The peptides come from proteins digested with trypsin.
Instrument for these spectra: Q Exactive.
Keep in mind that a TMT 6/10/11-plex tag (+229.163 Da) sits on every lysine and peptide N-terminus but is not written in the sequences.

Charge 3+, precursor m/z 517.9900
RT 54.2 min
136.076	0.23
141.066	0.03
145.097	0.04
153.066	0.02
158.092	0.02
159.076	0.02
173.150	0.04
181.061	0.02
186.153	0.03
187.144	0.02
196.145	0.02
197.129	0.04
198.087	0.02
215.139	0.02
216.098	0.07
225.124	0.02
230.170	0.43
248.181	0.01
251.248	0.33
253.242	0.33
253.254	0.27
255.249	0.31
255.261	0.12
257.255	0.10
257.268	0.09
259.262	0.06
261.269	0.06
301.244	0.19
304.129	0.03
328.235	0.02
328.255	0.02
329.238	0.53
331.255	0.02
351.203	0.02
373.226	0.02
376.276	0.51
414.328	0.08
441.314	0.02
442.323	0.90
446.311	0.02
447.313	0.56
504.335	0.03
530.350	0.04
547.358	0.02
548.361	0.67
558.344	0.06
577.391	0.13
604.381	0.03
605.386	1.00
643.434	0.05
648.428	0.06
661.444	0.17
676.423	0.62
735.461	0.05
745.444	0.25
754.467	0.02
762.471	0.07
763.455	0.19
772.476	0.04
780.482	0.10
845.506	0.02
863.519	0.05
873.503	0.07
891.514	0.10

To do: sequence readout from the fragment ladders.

A neutral mass of 1550.948 Da follows from the precursor at m/z 517.9900 with charge 3+.

We read the y series from the C-terminus, starting from water plus a proton (19.018):
y1 376.276: +357.258 = K(+229.16)
y2 447.313: +71.037 = A
y3 548.361: +101.048 = T
y4 661.444: +113.083 = L/I
From the last y ion up to MH+: 890.51 = a gap, not read here

b ladder, starting at 1.007 for a proton, read from the N-terminus:
b1 329.238: +328.231 = V with the terminal +229.16
b2 442.323: +113.085 = L/I
b3 605.386: +163.063 = Y
b4 676.423: +71.037 = A
b5 763.455: +87.032 = S
b6 891.514: +128.059 = Q

Spectrum assigned to VIYASQLTAK (calc. 1550.944 Da). The ladders do not distinguish L from I.

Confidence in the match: near certain, 99%
Ions assigned:
* 136.076 = imm Y
* 141.066 = int(AS-H2O)
* 159.076 = int(AS)
* 187.144 = int(LT-CO)
* 197.129 = int(LT-H2O)
* 198.087 = int(SQ-H2O)
* 215.139 = int(LT)
* 216.098 = int(SQ)
* 230.170 = intact tag
* 301.244 = a1+
* 329.238 = b1+
* 376.276 = y1+
* 414.328 = a2+
* 442.323 = b2+
* 447.313 = y2+
* 530.350 = y3-H2O+
* 548.361 = y3+
* 577.391 = a3+
* 605.386 = b3+
* 643.434 = y4-H2O+
* 648.428 = a4+
* 661.444 = y4+
* 676.423 = b4+
* 735.461 = a5+
* 745.444 = b5-H2O+
* 763.455 = b5+
* 772.476 = y5-NH3+
* 863.519 = a6+
* 873.503 = b6-H2O+
* 891.514 = b6+